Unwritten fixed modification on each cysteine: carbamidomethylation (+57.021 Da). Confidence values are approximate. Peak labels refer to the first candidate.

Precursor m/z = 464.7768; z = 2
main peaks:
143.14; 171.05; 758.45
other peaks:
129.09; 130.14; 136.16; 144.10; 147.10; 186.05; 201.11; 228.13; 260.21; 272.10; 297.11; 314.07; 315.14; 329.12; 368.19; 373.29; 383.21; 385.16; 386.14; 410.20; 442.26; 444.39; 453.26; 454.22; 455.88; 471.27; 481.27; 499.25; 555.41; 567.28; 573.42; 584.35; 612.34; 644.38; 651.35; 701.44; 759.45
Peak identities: a(2) 143.14; y(8) 758.45; b(2) 171.05; y(1) 147.10; y(4) 444.39; y(5) 573.42; y(7) 701.44; p-H2O²⁺ 455.88; y(2) 260.21; y(8) 13C 759.45; y(6) 644.38; y(1)-H2O 129.09; y(3) 373.29; b(8)-H2O 651.35; b(3) 228.13; y(5)-H2O 555.41
Best hit: GLGGAEALIK, probability 99%
Molecular formula: C41H73N11O13 | Monoisotopic mass: 927.5389 Da | Mass error: +0.1 ppm | Explained intensity: 75% | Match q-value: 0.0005

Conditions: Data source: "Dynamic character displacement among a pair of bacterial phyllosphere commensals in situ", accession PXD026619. Species listed for the study: Rhizobium sp. Leaf68 and Sphingomonas sp. Leaf257. Cell pellets lysed in urea with sonication, reduced, alkylated, trypsin digested, C18 desalted; analysed by nanoUPLC on Orbitrap Fusion Tribrid, 3% ACN/0.1% FA resolubilization. Proteolytic enzyme: trypsin. Fragmentation by HCD; spectra measured on Orbitrap Fusion. Fragment masses are of low resolution, good to about 0.5 m/z.